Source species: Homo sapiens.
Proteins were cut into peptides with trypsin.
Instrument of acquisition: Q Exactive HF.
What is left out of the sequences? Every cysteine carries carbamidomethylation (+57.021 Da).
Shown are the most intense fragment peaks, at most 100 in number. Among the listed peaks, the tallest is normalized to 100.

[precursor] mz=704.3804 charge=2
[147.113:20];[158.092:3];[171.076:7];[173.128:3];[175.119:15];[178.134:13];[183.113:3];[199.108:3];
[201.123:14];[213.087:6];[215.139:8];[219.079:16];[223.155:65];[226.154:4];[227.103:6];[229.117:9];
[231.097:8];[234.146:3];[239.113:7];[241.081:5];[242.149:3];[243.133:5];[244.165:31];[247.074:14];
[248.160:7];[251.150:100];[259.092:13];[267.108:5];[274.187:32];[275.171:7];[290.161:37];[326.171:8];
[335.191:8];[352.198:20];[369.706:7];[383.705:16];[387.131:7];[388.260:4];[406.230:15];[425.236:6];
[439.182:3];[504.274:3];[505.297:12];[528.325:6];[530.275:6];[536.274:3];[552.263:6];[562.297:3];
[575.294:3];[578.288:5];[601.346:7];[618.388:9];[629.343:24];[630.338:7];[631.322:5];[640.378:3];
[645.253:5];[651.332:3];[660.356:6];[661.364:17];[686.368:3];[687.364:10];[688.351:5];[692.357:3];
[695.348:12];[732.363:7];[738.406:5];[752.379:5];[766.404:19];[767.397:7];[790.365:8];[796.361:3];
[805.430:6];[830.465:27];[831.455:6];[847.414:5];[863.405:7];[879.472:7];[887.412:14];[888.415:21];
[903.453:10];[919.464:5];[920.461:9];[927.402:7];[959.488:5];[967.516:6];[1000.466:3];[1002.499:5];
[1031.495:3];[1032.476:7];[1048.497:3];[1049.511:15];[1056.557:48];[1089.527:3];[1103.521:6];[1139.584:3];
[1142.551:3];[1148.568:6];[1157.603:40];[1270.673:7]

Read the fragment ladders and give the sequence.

Taking the precursor at m/z 704.3804 with its charge of 2+, we get a neutral mass of 1406.746 Da.

The y series is read from the C-terminus and starts from water plus a proton (19.018):
y1 147.113: +128.095 = K
y2 248.160: +101.047 = T
y3 335.191: +87.031 = S
y4 406.230: +71.039 = A
y5 505.297: +99.067 = V
y6 618.388: +113.091 = L/I
y8 830.465: +212.077 = a gap, perhaps D + P
y9 959.488: +129.023 = E
y10 1056.557: +97.069 = P
y11 1157.603: +101.046 = T
y12 1270.673: +113.070 = L/I
MH+ - last y ion: 137.08 = H

The b ions, taken from the N-terminus, build up from a proton (1.007):
b2 251.150: +250.143 = a gap, perhaps H + L/I
b3 352.198: +101.048 = T
b5 578.288: +226.090 = a gap, perhaps E + P
b7 790.365: +212.077 = a gap, perhaps D + P
b8 903.453: +113.088 = L/I

Partial sequence: HLTPE[212.077 Da]LVASTK. Each L may be isoleucine.

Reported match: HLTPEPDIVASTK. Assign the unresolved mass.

212.077 Da is PD, whose residues add up to 212.080.
Calculated mass 1406.741 Da; observed 1406.746 Da.

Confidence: confident
Peak annotations:
147.11  y1
223.16  a2
248.16  y2
251.15  b2
326.17  int(PDI)
335.19  y3
352.20  b3
406.23  y4
425.24  int(PDIV)
439.18  int(PEPD)
505.30  y5
552.26  int(PEPDI)
578.29  b5
601.35  y6-17
618.39  y6
631.32  b12^2
651.33  int(PEPDIV)
790.37  b7
830.47  y8
903.45  b8
959.49  y9
1056.56  y10
1139.58  y11-18
1157.60  y11
1270.67  y12